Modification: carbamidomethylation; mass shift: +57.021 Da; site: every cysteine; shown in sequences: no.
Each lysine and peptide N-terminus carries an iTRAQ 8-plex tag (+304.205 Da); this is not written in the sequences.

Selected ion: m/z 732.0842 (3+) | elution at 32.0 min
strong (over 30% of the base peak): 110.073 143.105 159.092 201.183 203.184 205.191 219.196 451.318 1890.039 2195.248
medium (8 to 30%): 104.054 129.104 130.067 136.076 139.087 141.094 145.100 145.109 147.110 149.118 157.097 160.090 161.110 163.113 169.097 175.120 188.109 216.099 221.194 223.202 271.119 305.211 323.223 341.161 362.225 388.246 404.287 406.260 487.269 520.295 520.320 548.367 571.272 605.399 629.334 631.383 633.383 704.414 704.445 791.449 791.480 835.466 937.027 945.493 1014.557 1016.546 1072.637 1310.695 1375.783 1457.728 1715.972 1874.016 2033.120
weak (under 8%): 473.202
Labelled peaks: 451.318: y1; 791.480: y4; 1072.637: y7; 406.260: b1; 520.295: b2; 633.383: b3; 704.414: b4; 835.466: b5; 605.399: a3; 104.054: imm. M; 159.092: imm. W; 305.211: intact tag
Interpretation: TNLAMMRPALPGWK
Reliability: high
Modifications: only the fixed ones | Chemical formula: C85[13C]14H164N26[15N]2O23S2 | Monoisotopic mass: 2193.2376 Da | Share of listed intensity explained: 22% | Cleavages seen: 8 of 13 | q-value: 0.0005 | Protein match: phosphoenolpyruvate carboxykinase (GTP) (PCK2, A0ABI7ZXR9) | Species: Felis catus | Measured neutral mass: 2193.231 Da | Order taken from the database: M6-R7, P8-L10, P11-W13

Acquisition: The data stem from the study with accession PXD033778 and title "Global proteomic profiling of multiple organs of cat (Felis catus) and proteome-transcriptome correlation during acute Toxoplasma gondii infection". Sample organism: Felis catus. Tissue lysed in urea/thiourea, trypsin digestion, 8-plex iTRAQ labelling, SCX into 20 fractions, nanoLC on C18, TripleTOF 5600 data-dependent acquisition. Sample details: time: 7 days post-infection. Protein cleavage by trypsin. Instrument: TripleTOF 5600.